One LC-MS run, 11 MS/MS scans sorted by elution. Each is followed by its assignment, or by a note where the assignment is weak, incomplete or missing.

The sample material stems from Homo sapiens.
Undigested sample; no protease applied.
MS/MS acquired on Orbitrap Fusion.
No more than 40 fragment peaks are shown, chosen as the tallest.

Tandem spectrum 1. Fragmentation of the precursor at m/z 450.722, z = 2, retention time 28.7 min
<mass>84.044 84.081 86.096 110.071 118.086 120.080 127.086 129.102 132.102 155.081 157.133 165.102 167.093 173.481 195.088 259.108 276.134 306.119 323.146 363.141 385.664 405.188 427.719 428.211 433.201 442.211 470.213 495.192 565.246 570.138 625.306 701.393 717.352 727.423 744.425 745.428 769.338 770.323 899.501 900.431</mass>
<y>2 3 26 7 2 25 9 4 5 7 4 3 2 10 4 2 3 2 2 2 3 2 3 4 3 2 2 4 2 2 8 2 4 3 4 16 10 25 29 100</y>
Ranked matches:
1. FQGHGAGNL (prob. 0.55)
Peaks accounted for:
- 132.102: y(1)
- 625.306: y(7)
- 276.134: b(2)
- 470.213: b(4)
- 769.338: b(8)
- 259.108: b(2)-NH3
- 442.211: precursor-NH3 2+
- 900.431: precursor
- 323.146: internal QGH
- 84.044: imm(Q-NH3)
- 86.096: imm(L/I)
- 110.071: imm(H)
- 120.080: imm(F)

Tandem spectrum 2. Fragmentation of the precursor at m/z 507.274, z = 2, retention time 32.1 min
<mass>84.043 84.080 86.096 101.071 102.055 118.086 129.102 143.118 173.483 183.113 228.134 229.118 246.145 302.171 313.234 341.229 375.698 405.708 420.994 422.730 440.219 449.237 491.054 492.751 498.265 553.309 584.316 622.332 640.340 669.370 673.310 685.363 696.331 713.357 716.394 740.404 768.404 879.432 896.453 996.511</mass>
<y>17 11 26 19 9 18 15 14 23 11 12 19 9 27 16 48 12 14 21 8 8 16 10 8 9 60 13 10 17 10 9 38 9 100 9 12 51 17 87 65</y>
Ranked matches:
1. RALPDSQQV (prob. 0.95)
Mods: none; Molecular formula: C42H72N14O15; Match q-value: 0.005; Taxon: Homo sapiens
Peaks accounted for:
- 118.086: y(1)
- 246.145: y(2)
- 673.310: y(6)
- 341.229: b(3)
- 553.309: b(5)
- 640.340: b(6)
- 768.404: b(7)
- 896.453: b(8)
- 228.134: y(2)-H2O
- 229.118: y(2)-NH3
- 622.332: b(6)-H2O
- 375.698: b(7)-H2O 2+
- 879.432: b(8)-NH3
- 440.219: b(8)-NH3 2+
- 313.234: a(3)
- 740.404: a(7)
- 498.265: precursor-H2O 2+
- 84.043: imm(Q-NH3)
- 86.096: imm(L/I)
- 101.071: imm(Q)

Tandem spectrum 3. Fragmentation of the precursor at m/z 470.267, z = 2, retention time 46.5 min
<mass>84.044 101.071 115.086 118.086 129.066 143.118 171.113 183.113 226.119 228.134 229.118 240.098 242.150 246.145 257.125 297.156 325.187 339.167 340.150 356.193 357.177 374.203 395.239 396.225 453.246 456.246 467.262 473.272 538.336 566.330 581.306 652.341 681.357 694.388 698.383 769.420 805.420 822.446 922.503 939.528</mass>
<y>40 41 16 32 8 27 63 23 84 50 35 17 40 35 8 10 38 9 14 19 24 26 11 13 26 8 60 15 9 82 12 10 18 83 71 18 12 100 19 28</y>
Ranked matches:
1. VAAPQVQQV (prob. 0.95)
Mods: none; Molecular formula: C41H70N12O13; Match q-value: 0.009; Taxon: Homo sapiens
Peaks accounted for:
- 118.086: y(1)
- 246.145: y(2)
- 374.203: y(3)
- 473.272: y(4)
- 698.383: y(6)
- 769.420: y(7)
- 171.113: b(2)
- 242.150: b(3)
- 467.262: b(5)
- 566.330: b(6)
- 694.388: b(7)
- 822.446: b(8)
- 228.134: y(2)-H2O
- 229.118: y(2)-NH3
- 356.193: y(3)-H2O
- 357.177: y(3)-NH3
- 456.246: y(4)-NH3
- 681.357: y(6)-NH3
- 805.420: b(8)-NH3
- 143.118: a(2)
- 538.336: a(6)
- 939.528: precursor
- 226.119: internal PQ
- 257.125: internal QQ
- 297.156: internal APQ
- 325.187: internal PQV
- 396.225: internal APQV
- 453.246: internal PQVQ
- 581.306: internal PQVQQ
- 84.044: imm(Q-NH3)
- 101.071: imm(Q)

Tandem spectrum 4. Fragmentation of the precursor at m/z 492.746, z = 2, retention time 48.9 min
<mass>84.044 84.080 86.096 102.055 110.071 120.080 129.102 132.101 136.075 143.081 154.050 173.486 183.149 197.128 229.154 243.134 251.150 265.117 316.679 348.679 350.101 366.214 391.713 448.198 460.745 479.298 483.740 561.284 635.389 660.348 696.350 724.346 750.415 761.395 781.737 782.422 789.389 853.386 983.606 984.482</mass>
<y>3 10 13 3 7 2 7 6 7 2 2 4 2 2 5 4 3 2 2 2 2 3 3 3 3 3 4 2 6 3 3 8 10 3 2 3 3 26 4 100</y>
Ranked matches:
1. SDM[+15.9949]GVIHPL (prob. 0.95)
Mods: oxidation on M3; Molecular formula: C42H69N11O14S; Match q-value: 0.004; Taxon: Homo sapiens
Peaks accounted for:
- 132.101: y(1)
- 229.154: y(2)
- 366.214: y(3)
- 479.298: y(4)
- 635.389: y(6)
- 782.422: y(7)
- 391.713: y(7) 2+
- 350.101: b(3)
- 853.386: b(8)
- 789.389: b(8)-CH4SO
- 460.745: precursor-CH4SO 2+
- 483.740: precursor-H2O 2+
- 984.482: precursor
- 86.096: imm(L/I)
- 110.071: imm(H)

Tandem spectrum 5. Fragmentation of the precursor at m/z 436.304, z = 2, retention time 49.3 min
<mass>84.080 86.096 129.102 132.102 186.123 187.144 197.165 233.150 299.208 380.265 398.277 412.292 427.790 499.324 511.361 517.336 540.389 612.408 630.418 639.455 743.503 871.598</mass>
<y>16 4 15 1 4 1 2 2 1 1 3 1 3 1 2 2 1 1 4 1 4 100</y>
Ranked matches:
1. KLLGKVTI (prob. 0.90)
Mods: none; Molecular formula: C41H78N10O10; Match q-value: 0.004
Peaks accounted for:
- 132.102: y(1)
- 233.150: y(2)
- 517.336: y(5)
- 630.418: y(6)
- 743.503: y(7)
- 412.292: b(4)
- 540.389: b(5)
- 639.455: b(6)
- 499.324: y(5)-H2O
- 612.408: y(6)-H2O
- 427.790: precursor-NH3 2+
- 871.598: precursor
- 84.080: imm(K-NH3)
- 86.096: imm(L/I)

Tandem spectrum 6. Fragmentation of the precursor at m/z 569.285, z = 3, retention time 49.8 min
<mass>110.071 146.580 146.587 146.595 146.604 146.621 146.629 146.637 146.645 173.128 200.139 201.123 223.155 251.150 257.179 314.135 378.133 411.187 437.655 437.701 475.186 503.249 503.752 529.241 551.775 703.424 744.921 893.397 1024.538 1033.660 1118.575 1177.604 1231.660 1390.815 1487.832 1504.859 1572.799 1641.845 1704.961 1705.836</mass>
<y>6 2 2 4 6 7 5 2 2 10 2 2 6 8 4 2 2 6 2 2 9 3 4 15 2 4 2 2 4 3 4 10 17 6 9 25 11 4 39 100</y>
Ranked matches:
1. HLYDPKNHILPPM[+15.9949]D (prob. 0.99)
Mods: oxidation on M13; Molecular formula: C77H116N20O22S; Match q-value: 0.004; Taxon: Homo sapiens
Peaks accounted for:
- 378.133: y(3)
- 475.186: y(4)
- 1177.604: y(10)
- 251.150: b(2)
- 529.241: b(4)
- 503.249: b(8) 2+
- 1118.575: b(9)
- 1231.660: b(10)
- 1572.799: b(13)
- 314.135: y(3)-CH4SO
- 411.187: y(4)-CH4SO
- 223.155: a(2)
- 1705.836: precursor
- 703.424: internal PKNHIL
- 110.071: imm(H)

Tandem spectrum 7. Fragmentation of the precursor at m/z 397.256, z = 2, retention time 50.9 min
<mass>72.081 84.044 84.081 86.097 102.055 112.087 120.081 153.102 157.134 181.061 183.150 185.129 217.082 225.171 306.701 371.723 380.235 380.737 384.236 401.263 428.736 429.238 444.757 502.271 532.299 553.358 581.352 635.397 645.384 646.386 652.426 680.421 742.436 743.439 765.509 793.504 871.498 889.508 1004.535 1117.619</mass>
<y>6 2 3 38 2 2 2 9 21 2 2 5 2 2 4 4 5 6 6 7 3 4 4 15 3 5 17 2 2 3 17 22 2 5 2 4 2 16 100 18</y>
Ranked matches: not identified

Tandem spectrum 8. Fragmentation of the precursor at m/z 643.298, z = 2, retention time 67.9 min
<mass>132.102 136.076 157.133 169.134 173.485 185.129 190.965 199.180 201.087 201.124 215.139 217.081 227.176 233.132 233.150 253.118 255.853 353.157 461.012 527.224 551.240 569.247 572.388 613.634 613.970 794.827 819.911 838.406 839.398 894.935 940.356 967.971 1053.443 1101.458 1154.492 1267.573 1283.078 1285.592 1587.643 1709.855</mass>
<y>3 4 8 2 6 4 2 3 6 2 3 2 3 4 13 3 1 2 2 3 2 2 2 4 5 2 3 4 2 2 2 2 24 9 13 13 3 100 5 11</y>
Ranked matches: unidentified

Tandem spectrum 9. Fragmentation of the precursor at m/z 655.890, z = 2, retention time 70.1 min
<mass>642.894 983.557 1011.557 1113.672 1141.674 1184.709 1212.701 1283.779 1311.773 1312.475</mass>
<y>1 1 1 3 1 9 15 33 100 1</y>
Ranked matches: unassigned

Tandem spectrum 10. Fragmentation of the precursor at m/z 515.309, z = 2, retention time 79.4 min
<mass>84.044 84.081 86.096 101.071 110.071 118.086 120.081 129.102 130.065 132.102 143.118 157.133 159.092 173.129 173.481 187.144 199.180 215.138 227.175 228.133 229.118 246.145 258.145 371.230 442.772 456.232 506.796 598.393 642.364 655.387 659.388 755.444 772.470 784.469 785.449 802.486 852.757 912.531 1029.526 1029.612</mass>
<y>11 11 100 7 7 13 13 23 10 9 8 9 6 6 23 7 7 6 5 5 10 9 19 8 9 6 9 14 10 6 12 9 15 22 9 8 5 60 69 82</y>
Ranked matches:
1. SGLLKVWQV (prob. 0.90)
Mods: none; Molecular formula: C49H80N12O12; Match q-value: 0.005; Taxon: Homo sapiens
Peaks accounted for:
- 118.086: y(1)
- 246.145: y(2)
- 659.388: y(5)
- 772.470: y(6)
- 258.145: b(3)
- 371.230: b(4)
- 598.393: b(6)
- 784.469: b(7)
- 912.531: b(8)
- 228.133: y(2)-H2O
- 229.118: y(2)-NH3
- 642.364: y(5)-NH3
- 755.444: y(6)-NH3
- 506.796: precursor-NH3 2+
- 1029.612: precursor
- 199.180: internal LL-CO
- 227.175: internal LL
- 84.044: imm(Q-NH3)
- 84.081: imm(K-NH3)
- 86.096: imm(L/I)
- 101.071: imm(Q)
- 159.092: imm(W)

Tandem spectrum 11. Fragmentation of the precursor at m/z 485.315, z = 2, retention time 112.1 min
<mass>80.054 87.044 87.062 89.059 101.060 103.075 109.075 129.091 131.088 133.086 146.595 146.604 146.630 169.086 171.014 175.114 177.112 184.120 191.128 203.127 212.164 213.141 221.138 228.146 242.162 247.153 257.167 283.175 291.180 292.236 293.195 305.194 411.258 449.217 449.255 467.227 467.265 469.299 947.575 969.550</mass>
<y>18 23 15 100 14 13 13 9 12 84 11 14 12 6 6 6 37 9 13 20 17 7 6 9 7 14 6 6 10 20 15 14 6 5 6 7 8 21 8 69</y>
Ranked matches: unknown